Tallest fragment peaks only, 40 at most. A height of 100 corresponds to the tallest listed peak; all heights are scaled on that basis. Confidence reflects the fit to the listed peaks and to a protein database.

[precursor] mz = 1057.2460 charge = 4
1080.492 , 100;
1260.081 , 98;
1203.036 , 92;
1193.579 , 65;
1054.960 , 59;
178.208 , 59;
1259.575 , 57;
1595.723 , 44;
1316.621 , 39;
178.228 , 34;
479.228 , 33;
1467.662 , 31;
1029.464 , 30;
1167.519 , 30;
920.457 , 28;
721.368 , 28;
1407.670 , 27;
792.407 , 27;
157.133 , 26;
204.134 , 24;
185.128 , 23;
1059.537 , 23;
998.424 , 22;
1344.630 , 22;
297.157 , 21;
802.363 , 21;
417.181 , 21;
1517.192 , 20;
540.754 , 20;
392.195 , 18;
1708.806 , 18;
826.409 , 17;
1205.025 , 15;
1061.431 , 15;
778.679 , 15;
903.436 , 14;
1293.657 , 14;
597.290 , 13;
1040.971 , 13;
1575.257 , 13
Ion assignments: 157.133 a2, 185.128 b2, 204.134 y2, 297.157 int. PQA, 392.195 y4, 417.181 int. LGMD, 479.228 y5, 540.754 y9(2+), 597.290 y10(2+), 721.368 y6, 778.679 b20(3+), 792.407 y7, 802.363 b21(3+), 903.436 y8-NH3, 920.457 y8, 998.424 b17(2+), 1054.960 b18(2+), 1059.537 y19(2+), 1080.492 y9, 1167.519 b20(2+), 1193.579 y10, 1203.036 b21(2+), 1259.575 b22(2+), 1260.081 b22(2+) M+1, 1344.630 b24(2+), 1407.670 y12, 1467.662 b26(2+), 1517.192 b27(2+), 1595.723 y14, 1708.806 y15
Best match: AIVDC(cam)GFEHPSEVQHEC(cam)IPQAILGMDVLC(cam)QAK(gg)SGMGK
Assignment confidence: 0.99
Close rivals: none found
Mods: carbamidomethylation on C5, carbamidomethylation on C17, carbamidomethylation on C29 and a diglycine remnant of ubiquitin on K32 | Theoretical neutral mass: 4224.9523 Da | Precursor error: +0.6 ppm | Share of listed intensity explained: 81% | Bonds covered: 18 of 36 | Measured neutral mass: 4224.955 Da

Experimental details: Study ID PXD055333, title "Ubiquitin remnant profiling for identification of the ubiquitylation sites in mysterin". Sample species: Homo sapiens. Experimental condition: strain: HEK293T; material: cells; genotype: mysterin RING finger mutant (H4014N) overexpression; extract: K-ε-GG ubiquitin remnant peptide enrichment. Digestion of the proteins employed trypsin. Fragmentation by HCD; spectra measured on Orbitrap Fusion Lumos.